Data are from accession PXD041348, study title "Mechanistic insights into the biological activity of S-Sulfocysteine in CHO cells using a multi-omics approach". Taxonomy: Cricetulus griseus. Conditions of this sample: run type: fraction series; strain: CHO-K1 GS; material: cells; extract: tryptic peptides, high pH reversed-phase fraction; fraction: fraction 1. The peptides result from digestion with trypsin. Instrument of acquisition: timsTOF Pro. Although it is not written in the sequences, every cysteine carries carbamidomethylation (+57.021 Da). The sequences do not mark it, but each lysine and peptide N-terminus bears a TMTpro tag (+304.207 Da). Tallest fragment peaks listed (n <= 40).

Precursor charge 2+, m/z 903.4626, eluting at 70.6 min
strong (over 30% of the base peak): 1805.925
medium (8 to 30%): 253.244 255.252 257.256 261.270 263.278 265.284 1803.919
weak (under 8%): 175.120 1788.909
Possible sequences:
1) VQEANSELTPEER | 0.60
2) something unlisted | 0.40
Observed mass: 1804.911 Da
Ions assigned: 175.120 = y1+; 1805.925 = prec+